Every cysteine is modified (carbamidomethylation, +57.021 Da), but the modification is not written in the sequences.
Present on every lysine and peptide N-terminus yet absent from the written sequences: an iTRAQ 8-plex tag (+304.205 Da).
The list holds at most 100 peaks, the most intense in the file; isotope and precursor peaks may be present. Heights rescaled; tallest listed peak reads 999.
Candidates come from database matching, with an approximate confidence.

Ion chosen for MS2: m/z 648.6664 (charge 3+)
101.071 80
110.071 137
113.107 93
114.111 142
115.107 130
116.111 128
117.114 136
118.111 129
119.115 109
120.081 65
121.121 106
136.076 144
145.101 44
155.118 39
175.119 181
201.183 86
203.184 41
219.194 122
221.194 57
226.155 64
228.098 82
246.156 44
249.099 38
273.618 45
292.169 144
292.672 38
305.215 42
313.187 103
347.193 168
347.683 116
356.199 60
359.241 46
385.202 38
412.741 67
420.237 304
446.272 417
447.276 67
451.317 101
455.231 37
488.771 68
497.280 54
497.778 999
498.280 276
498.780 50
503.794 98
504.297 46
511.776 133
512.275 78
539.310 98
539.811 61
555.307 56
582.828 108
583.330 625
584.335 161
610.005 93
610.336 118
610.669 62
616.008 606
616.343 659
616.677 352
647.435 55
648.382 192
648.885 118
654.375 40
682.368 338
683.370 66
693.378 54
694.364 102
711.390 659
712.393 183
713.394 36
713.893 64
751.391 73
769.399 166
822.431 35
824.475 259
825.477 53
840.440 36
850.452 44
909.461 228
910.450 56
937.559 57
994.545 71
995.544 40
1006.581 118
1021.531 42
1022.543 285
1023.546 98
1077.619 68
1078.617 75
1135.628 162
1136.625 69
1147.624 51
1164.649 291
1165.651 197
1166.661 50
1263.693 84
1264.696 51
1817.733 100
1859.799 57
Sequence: DYVSAS[Phospho]LIQHSLAR - 99%
Modified residues: phosphorylation on S6
Precursor mass error: -2.4 ppm
Intensity explained: 73%
Cleavages seen: 12 of 13
Observed mass: 1942.977 Da
Stretches of unproven order: Y2-V3
Ion assignments: imm Q 101.071, imm H 110.071, tag reporter 113.107, tag reporter 114.111, tag reporter 115.107, tag reporter 116.111, tag reporter 117.114, tag reporter 118.111, tag reporter 119.115, tag reporter 121.121, imm Y 136.076, y1 175.119, y2 246.156, y5++ 292.169, y5++ isotope 292.672, tag ion 305.215, y6-H2O++ 347.193, y6-NH3++ 347.683, y6++ 356.199, y3 359.241, y7++ 412.741, b1 420.237, y4 446.272, y4 isotope 447.276, y9-H3PO4++ 503.794, y9-H3PO4++ isotope 504.297, y10-H3PO4++ 539.310, y10-H3PO4++ isotope 539.811, a2 555.307, y11-H3PO4++ 582.828, y5 583.330, y5 isotope 584.335, precursor-H3PO4+++ 616.008, precursor-H3PO4+++ isotope 616.343, precursor-H3PO4+++ 2nd isotope 616.677, a3 654.375, b3 682.368, b3 isotope 683.370, y6-H2O 693.378, y6-NH3 694.364, y6 711.390, y6 isotope 712.393, y6 2nd isotope 713.394, y13-H3PO4++ 713.893, b4-H2O 751.391, b4 769.399, b5-H2O 822.431, y7 824.475, y7 isotope 825.477, b5 840.440, b6-H3PO4 909.461, b6-H3PO4 isotope 910.450, y8 937.559, y9-H3PO4 1006.581, b7-H3PO4 1022.543, b7-H3PO4 isotope 1023.546, y10-H3PO4 1077.619, y10-H3PO4 isotope 1078.617, b8-H3PO4 1135.628, b8-H3PO4 isotope 1136.625, y11-H3PO4 1164.649, y11-H3PO4 isotope 1165.651, y11-H3PO4 2nd isotope 1166.661, b9-H3PO4 1263.693, b9-H3PO4 isotope 1264.696

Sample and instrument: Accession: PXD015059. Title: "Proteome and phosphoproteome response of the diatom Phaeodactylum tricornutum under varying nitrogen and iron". Sampled organism(s): Phaeodactylum tricornutum. Conditions of this sample: material: cells; fraction: fraction 2. Data acquired on LTQ Orbitrap Velos.